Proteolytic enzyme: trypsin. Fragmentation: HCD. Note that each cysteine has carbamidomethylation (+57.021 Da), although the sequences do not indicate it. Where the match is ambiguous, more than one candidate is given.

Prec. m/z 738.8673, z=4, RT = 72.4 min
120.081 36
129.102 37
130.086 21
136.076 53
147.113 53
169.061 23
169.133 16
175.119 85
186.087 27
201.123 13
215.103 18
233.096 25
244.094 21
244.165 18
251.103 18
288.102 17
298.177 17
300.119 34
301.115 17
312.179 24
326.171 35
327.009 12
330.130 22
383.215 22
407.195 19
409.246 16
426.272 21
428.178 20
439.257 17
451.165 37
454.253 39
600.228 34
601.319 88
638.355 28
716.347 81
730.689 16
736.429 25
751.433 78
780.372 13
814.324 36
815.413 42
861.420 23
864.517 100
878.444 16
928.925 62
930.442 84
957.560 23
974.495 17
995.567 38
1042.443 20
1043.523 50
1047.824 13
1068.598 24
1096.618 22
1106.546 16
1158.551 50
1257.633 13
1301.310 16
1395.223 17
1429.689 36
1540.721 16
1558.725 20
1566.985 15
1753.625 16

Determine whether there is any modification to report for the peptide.
None.

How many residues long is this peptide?
27 amino acid residues.

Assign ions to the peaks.
175.119 y1 +R; 312.179 y2 +H; 383.215 y3 +A; 454.253 y4 +A; 601.319 y5 +F; 716.347 y6 +D; 815.413 y7 +V; 930.442 y8 +D; 1043.523 y9 +L; 1158.551 y10 +D; 1257.633 y11 +V; 1429.689 y13 +GD; 928.925 y17^2; 426.272 b4; 638.355 b6 +PD; 751.433 b7 +L; 864.517 b8 +L; 995.567 b9 +M; 1096.618 b10 +T; 1540.721 y14-NH3; 409.246 b4-NH3; 186.087 int QG; 201.123 int VT; 215.103 int DV; 233.096 int MT; 244.094 int DQ; 298.177 int PVT; 300.119 int PSD; 301.115 int DQG; 326.171 int PDL; 330.130 int DVD; 428.178 int PSDQ; 439.257 int PDLL; 600.228 int PSDQGD; 120.081 imm. F

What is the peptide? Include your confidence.
KPVTPDLLMTPSDQGDVDLDVDFAAHR
Chance of being right: 99%
Other candidates: none

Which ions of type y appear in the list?
y1, y2, y3, y4, y5, y6, y7, y8, y9, y10, y11, y13 and y17.

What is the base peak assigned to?
The signal at m/z 864.517 corresponds to b8, namely the first 8 residues (KPVTPDLL), charge 1+.

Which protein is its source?
Sodium-dependent proline transporter (SLC6A7, Q99884), residues 11 to 37.

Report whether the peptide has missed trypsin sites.
None.